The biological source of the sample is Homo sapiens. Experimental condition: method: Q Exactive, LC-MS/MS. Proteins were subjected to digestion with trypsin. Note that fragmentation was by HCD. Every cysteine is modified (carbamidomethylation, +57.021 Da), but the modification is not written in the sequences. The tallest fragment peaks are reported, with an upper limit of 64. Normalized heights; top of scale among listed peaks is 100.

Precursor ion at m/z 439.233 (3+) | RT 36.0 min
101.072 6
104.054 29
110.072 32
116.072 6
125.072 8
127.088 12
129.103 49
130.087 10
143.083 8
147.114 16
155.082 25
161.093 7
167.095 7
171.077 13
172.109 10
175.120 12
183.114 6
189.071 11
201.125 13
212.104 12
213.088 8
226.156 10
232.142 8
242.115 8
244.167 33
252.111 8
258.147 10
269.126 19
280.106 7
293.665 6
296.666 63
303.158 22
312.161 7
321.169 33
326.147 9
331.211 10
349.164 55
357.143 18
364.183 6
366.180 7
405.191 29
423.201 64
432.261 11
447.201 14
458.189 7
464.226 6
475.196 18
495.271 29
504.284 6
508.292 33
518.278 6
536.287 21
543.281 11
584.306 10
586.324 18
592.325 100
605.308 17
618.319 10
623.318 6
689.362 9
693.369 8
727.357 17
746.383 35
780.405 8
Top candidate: PGGGPGLSTPGGHPK, very strong
Theoretical neutral mass: 1314.6680 Da
Share of listed intensity explained: 62%
Cleavages seen: 11 of 14
Protein: Splicing factor, proline- and glutamine-rich (SFPQ, P23246)
Location: 218-232
Taxon: Homo sapiens
Precursor neutral mass: 1314.677 Da
Assigned peaks: 147.114 y1 +K; 244.167 y2 +P; 495.271 y5 +GGH; 592.325 y6 +P; 296.666 y6²⁺; 693.369 y7 +T; 780.405 y8 +S; 155.082 b2 +PG; 212.104 b3 +G; 269.126 b4 +G; 366.180 b5 +P; 423.201 b6 +G; 536.287 b7 +L; 623.318 b8 +S; 129.103 y1-H2O; 130.087 y1-NH3; 226.156 y2-H2O; 405.191 b6-H2O; 518.278 b7-H2O; 605.308 b8-H2O; 127.088 a2; 508.292 a7; 183.114 internal LS-H2O; 201.125 internal LS; 252.111 internal GGH; 258.147 internal GLS; 349.164 internal PGGH; 110.072 imm H